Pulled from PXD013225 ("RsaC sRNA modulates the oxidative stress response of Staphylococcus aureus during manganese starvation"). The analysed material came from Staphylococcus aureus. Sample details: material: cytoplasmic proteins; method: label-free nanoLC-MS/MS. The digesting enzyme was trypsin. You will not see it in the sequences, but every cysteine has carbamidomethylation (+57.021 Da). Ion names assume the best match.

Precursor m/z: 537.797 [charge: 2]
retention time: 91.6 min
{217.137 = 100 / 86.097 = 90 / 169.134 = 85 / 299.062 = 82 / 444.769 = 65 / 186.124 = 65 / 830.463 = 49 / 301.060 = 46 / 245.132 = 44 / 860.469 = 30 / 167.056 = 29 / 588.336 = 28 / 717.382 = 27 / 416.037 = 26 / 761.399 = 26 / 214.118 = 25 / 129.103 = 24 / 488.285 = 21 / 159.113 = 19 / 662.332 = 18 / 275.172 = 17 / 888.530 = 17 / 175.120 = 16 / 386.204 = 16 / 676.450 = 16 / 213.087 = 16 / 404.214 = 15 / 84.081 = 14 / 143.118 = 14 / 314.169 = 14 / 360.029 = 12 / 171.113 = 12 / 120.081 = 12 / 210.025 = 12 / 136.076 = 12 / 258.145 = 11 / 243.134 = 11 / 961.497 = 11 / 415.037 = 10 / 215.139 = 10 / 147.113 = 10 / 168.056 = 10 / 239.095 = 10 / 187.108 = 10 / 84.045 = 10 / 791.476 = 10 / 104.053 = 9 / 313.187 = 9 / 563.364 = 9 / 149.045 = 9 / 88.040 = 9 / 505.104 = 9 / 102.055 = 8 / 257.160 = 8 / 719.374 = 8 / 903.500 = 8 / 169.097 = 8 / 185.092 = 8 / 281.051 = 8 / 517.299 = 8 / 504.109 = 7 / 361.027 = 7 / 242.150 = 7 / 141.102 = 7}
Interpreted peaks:
147.11  y1
275.17  y2
404.21  y3
517.30  y4
588.34  y5
717.38  y6
830.46  y7
961.50  y8
245.13  b2
129.10  y1-H2O
257.16  y2-H2O
258.15  y2-NH3
386.20  y3-H2O
217.14  a2
314.17  internal-LEA
84.05  imm(E-H2O)
84.08  imm(K-NH3)
86.10  imm(L/I)
102.06  imm(E)
104.05  imm(M)
Match: LMLEAIEQK
ID confidence: near certain, 99%
Runners-up: n/a
Formula: C47H83N11O15S | Calculated mass: 1073.5791 Da | Intensity explained: 37% | Bond coverage: 8 of 8 | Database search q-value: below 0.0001 | From protein: Uncharacterized epimerase/dehydratase SAV0553 (SAV0553, Q99W56) | Position in protein: 306-314 | Measured neutral mass: 1073.579 Da | Residues the ladder does not order: none